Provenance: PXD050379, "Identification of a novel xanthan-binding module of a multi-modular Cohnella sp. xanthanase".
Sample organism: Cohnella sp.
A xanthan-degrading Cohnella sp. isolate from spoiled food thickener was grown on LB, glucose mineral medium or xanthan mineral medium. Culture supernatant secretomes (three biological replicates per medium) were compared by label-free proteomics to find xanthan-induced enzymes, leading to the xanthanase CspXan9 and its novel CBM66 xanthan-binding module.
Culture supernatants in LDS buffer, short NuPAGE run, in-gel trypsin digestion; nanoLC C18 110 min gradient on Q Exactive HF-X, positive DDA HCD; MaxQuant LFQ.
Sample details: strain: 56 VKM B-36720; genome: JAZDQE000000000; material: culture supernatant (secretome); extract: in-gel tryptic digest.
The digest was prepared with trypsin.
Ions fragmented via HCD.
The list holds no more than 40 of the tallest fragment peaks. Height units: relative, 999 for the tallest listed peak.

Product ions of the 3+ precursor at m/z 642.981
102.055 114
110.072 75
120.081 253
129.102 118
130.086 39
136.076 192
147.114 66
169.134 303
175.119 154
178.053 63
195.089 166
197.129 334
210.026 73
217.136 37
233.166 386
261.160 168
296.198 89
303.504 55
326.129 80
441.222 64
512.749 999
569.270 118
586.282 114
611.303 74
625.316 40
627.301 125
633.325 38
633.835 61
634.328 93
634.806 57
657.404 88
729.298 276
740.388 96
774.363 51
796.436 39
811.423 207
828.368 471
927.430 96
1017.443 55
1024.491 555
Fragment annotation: 175.119 is y1 +R | 441.222 is y3 +HE | 627.301 is y4 +W | 740.388 is y5 +L | 811.423 is y6 +A | 195.089 is b2 +GH | 326.129 is b3 +M | 611.303 is b6 +ITA | 774.363 is b7 +Y | 1017.443 is b9 +EN | 102.055 is imm. E | 110.072 is imm. H | 136.076 is imm. Y
Candidate: GHMITAYENVALWHER
P(correct): 0.99
Next best: nothing close
Molecular formula: C86H127N25O24S
Monoisotopic mass: 1925.9207 Da
From protein: Adenylosuccinate lyase (purB, A0ABT6TMW2)
Observed mass: 1925.921 Da